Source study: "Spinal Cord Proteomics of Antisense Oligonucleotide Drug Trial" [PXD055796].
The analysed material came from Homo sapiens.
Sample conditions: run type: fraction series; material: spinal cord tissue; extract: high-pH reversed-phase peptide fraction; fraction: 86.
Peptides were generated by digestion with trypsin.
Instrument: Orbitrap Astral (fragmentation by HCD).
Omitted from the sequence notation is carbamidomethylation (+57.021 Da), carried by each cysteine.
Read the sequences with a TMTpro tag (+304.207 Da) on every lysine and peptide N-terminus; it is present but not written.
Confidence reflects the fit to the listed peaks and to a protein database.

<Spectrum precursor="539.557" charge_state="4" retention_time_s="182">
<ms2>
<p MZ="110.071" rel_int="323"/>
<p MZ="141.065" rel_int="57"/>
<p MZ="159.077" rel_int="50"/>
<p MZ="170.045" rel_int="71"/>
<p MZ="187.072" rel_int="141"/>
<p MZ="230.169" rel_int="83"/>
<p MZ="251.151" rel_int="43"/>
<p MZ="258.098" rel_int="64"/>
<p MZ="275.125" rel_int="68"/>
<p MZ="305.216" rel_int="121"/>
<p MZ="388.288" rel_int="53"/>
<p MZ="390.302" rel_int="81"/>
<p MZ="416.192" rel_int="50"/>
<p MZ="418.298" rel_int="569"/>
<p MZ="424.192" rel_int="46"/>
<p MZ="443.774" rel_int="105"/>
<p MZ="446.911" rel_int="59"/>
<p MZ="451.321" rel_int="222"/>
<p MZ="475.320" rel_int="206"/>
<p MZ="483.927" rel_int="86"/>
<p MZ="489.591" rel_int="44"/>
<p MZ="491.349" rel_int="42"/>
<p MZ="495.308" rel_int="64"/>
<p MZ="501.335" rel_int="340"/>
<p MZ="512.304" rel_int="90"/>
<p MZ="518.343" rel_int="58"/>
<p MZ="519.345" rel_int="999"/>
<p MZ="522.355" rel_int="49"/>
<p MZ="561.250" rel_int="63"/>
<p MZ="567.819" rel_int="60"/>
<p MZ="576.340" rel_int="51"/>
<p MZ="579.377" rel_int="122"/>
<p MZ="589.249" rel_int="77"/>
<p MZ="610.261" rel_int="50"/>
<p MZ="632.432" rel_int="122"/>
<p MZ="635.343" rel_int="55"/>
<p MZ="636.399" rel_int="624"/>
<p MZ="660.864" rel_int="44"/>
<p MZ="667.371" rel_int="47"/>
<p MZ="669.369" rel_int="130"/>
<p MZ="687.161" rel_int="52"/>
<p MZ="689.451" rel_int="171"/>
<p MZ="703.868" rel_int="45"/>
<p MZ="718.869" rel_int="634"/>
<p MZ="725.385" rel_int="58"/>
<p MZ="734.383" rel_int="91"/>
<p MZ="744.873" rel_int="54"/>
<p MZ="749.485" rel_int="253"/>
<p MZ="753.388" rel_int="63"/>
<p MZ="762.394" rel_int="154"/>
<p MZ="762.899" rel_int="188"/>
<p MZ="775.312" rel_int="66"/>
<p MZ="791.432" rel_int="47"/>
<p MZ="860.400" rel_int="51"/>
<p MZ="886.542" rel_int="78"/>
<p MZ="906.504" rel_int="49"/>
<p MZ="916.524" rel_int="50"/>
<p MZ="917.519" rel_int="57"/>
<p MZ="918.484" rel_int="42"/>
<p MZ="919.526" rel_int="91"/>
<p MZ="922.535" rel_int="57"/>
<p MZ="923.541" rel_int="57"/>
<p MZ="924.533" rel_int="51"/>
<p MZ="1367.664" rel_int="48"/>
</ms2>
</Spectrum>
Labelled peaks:
y1: 451.321
y2: 522.355
y3: 579.377
y4: 636.399
y5: 749.485
y6: 886.542
y6^2: 443.774
y7^2: 512.304
y8^2: 576.340
y10^2: 669.369
y11^3: 489.591
y12^2: 762.394
b1: 418.298
b2: 519.345
b3: 632.432
b4: 689.451
b9^2: 635.343
b10^2: 703.868
y8-17^2: 567.819
y11-17^2: 725.385
y12-18^2: 753.388
b2-18: 501.335
a1: 390.302
a2: 491.349
int(GE-28): 159.077
int(GE): 187.072
int(HL): 251.151
int(HH): 275.125
immonium H: 110.071
cleaved tag: 305.216
y12^2 13C: 762.899
Possible peptides:
1. LTIGEGQ[Deamidated]QHHLGGAK, probability 0.70
2. LTIGEGQQ[Deamidated]HHLGGAK, probability 0.30
The peaks do not settle the modification site.
Organism: Homo sapiens
Measured neutral mass: 2154.199 Da